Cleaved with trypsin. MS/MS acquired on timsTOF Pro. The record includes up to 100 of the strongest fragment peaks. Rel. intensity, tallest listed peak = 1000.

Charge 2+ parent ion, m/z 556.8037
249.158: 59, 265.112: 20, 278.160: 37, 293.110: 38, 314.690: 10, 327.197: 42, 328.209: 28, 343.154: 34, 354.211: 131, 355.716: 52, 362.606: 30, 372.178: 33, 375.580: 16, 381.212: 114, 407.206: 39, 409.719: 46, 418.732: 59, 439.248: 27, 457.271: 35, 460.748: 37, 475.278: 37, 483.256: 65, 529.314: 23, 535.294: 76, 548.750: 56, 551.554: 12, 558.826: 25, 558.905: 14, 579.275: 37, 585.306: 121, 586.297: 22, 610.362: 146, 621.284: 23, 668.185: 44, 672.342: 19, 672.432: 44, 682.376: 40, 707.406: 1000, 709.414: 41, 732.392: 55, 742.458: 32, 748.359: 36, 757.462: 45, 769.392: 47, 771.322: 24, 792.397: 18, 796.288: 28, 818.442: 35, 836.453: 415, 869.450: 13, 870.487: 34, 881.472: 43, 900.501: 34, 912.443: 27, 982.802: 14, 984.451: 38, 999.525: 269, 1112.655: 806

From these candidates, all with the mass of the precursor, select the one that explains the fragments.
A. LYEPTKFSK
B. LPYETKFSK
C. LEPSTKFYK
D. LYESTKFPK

Candidate A, LYEPTKFSK. Matching the b and y ions to the spectrum gives 8 for A, 4 for B, 2 for C and 6 for D.

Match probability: 99%
Identified fragments:
mz,ion
381.212,y3
610.362,y5
707.406,y6
354.211,y6++
836.453,y7
418.732,y7++
999.525,y8
732.392,b6
818.442,y7-H2O
409.719,y7-H2O++
586.297,b5-H2O
249.158,a2